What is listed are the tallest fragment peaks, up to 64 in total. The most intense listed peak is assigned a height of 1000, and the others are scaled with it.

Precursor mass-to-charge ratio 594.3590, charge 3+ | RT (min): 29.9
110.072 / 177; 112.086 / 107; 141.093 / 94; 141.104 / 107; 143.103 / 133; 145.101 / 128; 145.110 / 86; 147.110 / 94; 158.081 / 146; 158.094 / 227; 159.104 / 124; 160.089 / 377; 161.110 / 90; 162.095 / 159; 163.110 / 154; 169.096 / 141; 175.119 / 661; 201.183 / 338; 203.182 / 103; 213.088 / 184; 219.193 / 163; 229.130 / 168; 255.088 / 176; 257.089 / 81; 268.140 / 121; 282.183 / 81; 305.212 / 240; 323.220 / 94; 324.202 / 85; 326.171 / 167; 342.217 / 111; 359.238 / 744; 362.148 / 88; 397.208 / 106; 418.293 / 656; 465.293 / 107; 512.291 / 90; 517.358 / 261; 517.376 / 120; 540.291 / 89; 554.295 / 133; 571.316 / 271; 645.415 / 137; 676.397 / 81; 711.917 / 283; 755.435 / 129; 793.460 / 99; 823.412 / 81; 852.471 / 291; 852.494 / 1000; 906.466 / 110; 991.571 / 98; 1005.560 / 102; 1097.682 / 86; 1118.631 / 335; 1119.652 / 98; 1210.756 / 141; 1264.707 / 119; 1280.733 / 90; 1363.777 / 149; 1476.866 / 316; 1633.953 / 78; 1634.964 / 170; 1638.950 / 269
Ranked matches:
1. (+304.21)-LVQQRPALPDLAR 0.99
Modified residues: an iTRAQ 8-plex tag on the N-terminus
Calculated mass: 1780.0626 Da
Error: -4.2 ppm
Matched intensity: 57%
Cleavages seen: 9 of 12
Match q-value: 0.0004
Source protein: HEAT repeat-containing protein 3 (Heatr3, Q8BQM4)
Organism: Mus musculus
Measured neutral mass: 1780.055 Da
Residues whose order the peaks leave open: Q4-R5, P9-D10, L11-A12
Ion assignments:
  112.086 immonium R-NH3
  158.094 y1-NH3
  169.096 int(PA)
  175.119 y1
  213.088 int(PD)
  229.130 y2-NH3
  305.212 whole tag
  326.171 int(LPD)
  342.217 y3-NH3
  359.238 y3
  397.208 int(ALPD)
  418.293 b1
  465.293 b5++
  512.291 int(VQQR)
  517.358 b2
  554.295 y5-NH3
  571.316 y5
  645.415 b3
  711.917 b10++
  755.435 y7
  852.494 y8
  991.571 y9-NH3
  1097.682 b7
  1118.631 y10-H2O
  1210.756 b8
  1264.707 y11
  1363.777 y12

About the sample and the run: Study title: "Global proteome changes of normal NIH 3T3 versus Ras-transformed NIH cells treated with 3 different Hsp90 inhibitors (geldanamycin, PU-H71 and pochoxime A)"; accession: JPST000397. Organism: Mus musculus. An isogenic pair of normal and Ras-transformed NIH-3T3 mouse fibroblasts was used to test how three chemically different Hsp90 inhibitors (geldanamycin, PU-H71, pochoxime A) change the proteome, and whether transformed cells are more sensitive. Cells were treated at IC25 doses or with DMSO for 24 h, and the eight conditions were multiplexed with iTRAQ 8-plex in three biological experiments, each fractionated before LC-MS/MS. Enzymatic digestion was performed using trypsin. Acquired on TripleTOF 5600.